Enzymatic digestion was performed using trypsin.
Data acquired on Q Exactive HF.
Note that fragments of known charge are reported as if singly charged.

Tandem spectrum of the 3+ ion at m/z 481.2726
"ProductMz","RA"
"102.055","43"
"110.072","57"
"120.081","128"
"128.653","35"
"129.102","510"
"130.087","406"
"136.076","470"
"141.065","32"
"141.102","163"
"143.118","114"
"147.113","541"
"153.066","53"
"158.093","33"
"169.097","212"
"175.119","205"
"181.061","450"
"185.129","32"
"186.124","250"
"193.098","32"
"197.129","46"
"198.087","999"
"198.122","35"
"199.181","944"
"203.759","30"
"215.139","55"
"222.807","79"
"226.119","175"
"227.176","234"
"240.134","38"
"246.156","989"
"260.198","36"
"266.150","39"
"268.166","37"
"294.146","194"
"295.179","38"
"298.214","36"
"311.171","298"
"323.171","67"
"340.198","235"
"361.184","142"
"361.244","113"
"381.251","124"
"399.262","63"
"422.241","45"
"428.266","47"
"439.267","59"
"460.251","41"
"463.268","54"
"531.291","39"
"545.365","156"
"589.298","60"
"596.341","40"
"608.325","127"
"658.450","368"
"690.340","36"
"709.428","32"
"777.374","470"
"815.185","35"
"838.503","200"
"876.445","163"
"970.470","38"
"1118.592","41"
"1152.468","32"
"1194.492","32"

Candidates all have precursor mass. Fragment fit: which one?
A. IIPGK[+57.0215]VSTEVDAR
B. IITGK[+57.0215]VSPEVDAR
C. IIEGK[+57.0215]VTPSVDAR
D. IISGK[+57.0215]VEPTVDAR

A, peptide IIPGK[+57.0215]VSTEVDAR. Ion matches (b and y): 13 for A, 7 for B, 6 for C and 6 for D.

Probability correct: 90%
Peaks accounted for: 102.055: immonium E, 158.093: y1-NH3, 175.119: y1, 199.181: a2, 227.176: b2, 246.156: y2, 268.166: int(IPG), 340.198: int(PGK[+57.0215]), 361.184: y3, 381.251: b4, 439.267: int(PGK[+57.0215]V), 460.251: y4, 531.291: y9^2, 589.298: y5, 608.325: y11^2, 690.340: y6, 777.374: y7, 876.445: y8, 1118.592: y10